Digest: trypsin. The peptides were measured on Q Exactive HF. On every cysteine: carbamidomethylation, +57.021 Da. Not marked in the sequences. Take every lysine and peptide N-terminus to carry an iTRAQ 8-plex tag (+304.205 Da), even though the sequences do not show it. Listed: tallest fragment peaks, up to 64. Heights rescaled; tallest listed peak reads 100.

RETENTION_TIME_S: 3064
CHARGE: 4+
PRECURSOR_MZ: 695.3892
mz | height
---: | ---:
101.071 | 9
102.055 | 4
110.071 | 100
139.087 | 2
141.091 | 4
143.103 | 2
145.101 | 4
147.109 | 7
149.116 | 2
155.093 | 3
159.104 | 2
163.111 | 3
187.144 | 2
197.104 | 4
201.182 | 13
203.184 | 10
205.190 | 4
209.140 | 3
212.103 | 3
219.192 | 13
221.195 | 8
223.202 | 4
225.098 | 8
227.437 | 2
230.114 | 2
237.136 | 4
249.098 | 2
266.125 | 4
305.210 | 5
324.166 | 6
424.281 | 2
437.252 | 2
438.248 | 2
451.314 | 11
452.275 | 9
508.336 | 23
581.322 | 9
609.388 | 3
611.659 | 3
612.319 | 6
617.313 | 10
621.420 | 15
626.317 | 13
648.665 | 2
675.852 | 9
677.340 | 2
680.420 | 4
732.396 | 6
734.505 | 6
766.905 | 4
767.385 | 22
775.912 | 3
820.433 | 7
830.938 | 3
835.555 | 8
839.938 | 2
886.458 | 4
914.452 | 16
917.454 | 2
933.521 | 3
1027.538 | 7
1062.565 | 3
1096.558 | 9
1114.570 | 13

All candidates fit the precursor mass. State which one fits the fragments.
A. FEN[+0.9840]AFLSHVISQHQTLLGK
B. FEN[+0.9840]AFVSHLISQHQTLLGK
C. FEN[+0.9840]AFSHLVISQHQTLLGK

A
b and y ions matched: 17 for A, 14 for B and 15 for C.

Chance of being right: 95%
Annotation: 101.071 = immonium Q; 102.055 = immonium E; 110.071 = immonium H; 197.104 = SH-CO internal; 209.140 = HV-CO internal; 212.103 = QT-H2O internal; 225.098 = SH internal; 230.114 = QT internal; 237.136 = HV internal; 266.125 = QH internal; 305.210 = cleaved tag; 324.166 = SHV internal; 424.281 = a1; 437.252 = LSHV internal; 451.314 = y1; 452.275 = b1; 508.336 = y2; 581.322 = b2; 617.313 = b8-H2O^2+; 621.420 = y3; 626.317 = b8^2+; 648.665 = b14^3+; 675.852 = b9^2+; 732.396 = b10^2+; 734.505 = y4; 766.905 = b11-H2O^2+; 767.385 = b4; 775.912 = b11^2+; 830.938 = b12-H2O^2+; 835.555 = y5; 839.938 = b12^2+; 886.458 = a5; 914.452 = b5; 1027.538 = b6; 1096.558 = b7-H2O; 1114.570 = b7